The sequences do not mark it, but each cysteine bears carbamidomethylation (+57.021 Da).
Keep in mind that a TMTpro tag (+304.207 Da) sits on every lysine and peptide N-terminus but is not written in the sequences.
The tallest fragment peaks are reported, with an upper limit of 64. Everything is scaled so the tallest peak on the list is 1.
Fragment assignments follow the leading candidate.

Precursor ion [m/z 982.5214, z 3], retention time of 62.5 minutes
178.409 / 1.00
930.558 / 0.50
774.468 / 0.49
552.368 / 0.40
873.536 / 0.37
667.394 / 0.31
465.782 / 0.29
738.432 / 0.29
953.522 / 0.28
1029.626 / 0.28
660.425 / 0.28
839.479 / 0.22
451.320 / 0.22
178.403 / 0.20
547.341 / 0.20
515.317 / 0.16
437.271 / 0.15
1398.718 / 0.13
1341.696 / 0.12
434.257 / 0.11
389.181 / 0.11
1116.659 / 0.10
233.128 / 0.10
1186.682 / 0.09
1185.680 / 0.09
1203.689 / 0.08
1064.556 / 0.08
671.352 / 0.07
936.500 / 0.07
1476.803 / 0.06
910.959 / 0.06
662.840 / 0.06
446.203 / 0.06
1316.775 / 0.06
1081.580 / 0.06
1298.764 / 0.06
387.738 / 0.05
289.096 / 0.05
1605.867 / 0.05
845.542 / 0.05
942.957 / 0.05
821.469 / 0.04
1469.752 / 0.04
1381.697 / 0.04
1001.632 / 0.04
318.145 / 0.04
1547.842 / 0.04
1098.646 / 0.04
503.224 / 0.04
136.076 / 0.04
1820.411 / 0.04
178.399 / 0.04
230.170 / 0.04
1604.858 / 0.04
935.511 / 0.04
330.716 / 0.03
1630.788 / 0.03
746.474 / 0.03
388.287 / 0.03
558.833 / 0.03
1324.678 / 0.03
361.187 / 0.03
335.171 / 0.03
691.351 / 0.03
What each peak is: 136.076 imm. Y, 289.096 int(CAG), 318.145 int(GPY), 389.181 int(PYQ), 434.257 b1, 446.203 int(GPYQ), 451.320 y1, 503.224 int(PYQN), 547.341 b2, 552.368 y2, 660.425 b3, 662.840 y9-17^2, 667.394 y3, 671.352 y9^2, 691.351 y10-17^2, 738.432 y4, 746.474 a4, 774.468 b4, 821.469 y5-18, 839.479 y5, 845.542 a5, 873.536 b5, 930.558 b6, 935.511 y6-18, 936.500 y6-17, 953.522 y6, 1001.632 a7, 1029.626 b7, 1064.556 y7-17, 1081.580 y7, 1098.646 b8-18, 1116.659 b8, 1185.680 b9-18, 1186.682 b9-18+i, 1203.689 b9, 1298.764 b10-18, 1316.775 b10, 1324.678 y9-17, 1341.696 y9, 1381.697 y10-17, 1398.718 y10, 1469.752 y11, 1476.803 b11, 1547.842 b12, 1604.858 b13, 1605.867 b13+i
Sequence: ELLNVGVSSLCAGPYQNTADTK
Estimated confidence: 99%
Elemental formula: C115[13C]14H211N29[15N]4O42S; Calculated monoisotopic mass: 2944.5461 Da; Matched intensity: 72%; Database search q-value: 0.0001; Protein: Protein TASOR 2 (TASOR2, Q5VWN6); Location: 1743-1764; Neutral mass: 2944.542 Da; Residues whose order the peaks leave open: P14-Y15

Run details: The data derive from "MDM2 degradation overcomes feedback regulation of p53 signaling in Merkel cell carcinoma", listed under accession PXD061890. The sample material stems from Homo sapiens. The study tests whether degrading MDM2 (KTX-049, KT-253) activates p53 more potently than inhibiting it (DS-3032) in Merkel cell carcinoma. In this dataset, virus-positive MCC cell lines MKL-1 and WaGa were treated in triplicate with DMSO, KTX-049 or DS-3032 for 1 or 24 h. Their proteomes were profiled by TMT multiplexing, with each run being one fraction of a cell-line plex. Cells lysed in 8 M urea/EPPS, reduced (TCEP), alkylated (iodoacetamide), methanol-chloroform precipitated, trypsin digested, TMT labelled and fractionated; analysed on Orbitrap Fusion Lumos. The protein sample was treated with trypsin for digestion. The instrument was Orbitrap Fusion Lumos, and the fragmentation method was HCD.